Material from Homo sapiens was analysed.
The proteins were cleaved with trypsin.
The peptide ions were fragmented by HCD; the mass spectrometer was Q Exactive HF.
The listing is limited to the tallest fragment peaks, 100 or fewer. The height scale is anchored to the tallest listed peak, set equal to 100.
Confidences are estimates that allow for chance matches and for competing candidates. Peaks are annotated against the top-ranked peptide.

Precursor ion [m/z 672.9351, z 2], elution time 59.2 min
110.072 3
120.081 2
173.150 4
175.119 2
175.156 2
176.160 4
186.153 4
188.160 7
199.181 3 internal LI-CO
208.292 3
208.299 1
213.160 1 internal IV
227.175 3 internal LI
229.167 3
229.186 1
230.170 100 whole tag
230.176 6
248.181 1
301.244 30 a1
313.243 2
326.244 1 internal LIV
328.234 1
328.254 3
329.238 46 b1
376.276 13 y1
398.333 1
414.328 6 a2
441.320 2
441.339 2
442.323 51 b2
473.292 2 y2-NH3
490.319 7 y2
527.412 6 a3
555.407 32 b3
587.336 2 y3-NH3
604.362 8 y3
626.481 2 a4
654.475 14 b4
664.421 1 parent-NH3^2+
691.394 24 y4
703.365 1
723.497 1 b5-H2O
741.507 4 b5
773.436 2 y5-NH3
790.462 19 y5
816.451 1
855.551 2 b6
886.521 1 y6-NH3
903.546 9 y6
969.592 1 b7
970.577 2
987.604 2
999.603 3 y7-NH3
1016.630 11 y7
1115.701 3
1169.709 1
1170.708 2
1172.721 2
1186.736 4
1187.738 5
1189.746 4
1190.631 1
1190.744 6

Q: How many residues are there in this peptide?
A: Peptide length = 8 residues.

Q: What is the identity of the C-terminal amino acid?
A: Lysine, written K.

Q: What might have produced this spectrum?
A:
1) (tmt)-VLIVSNNK(tmt) (near certain, 99%)

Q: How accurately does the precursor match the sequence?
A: Calc. m/z 672.9344, error +1.1 ppm.

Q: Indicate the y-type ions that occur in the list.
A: y1, y2, y3, y4, y5, y6 and y7.

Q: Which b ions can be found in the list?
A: b1, b2, b3, b4, b5, b6 and b7.